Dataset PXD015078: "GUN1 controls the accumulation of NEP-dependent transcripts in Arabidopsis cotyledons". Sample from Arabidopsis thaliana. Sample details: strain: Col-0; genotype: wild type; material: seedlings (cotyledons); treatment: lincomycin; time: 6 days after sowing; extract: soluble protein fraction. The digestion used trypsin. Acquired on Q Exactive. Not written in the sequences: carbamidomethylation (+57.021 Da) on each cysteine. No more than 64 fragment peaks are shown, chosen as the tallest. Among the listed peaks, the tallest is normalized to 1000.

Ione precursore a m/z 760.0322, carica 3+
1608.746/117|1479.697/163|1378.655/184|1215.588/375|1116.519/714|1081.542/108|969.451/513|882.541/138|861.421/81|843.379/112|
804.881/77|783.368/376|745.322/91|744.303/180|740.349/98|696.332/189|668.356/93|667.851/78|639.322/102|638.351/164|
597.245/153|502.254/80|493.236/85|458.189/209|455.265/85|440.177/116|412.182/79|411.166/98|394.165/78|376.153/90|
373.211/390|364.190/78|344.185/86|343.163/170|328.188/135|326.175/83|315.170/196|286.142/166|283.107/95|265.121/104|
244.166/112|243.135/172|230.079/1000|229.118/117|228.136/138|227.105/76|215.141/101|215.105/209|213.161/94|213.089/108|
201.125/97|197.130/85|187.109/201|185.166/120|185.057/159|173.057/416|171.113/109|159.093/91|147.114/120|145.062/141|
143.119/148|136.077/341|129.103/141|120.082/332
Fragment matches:
y1	147.114
y3	373.211
y3^2	187.109
y4	502.254
y6	696.332
y7	783.368
y8	969.451
y9	1116.519
y10	1215.588
y11	1378.655
y12	1479.697
y12^2	740.349
y13	1608.746
y13^2	804.881
y14^2	861.421
b2	173.057
b3	230.079
b4	343.163
b5	458.189
y1-18	129.103
b5-18	440.177
a2	145.062
a4	315.170
internal-GL-28	143.119
internal-GL	171.113
internal-VI-28	185.166
internal-LD-28	201.125
internal-VI	213.161
internal-DV	215.105
internal-IE-28	215.141
internal-EP	227.105
internal-GGL	228.136
internal-LD	229.118
internal-IE	243.135
internal-TY	265.121
internal-GLD	286.142
internal-IET-18	326.175
internal-LDV	328.188
internal-IET	344.185
internal-TYV	364.190
internal-ETY-18	376.153
internal-ETY	394.165
internal-SGHE	411.166
internal-ETYV	493.236
imm(F)	120.082
imm(Y)	136.077
imm(W)	159.093
Leading candidate: DGGLDVIETYVFWSGHEPEK
P(correct): 0.99
Calculated monoisotopic mass: 2277.0590 Da
Error: +6.9 ppm
Matched intensity: 83%
Bond coverage: 16 of 19
Order not shown by the fragments: D1-G2, G15-H16, P18-E19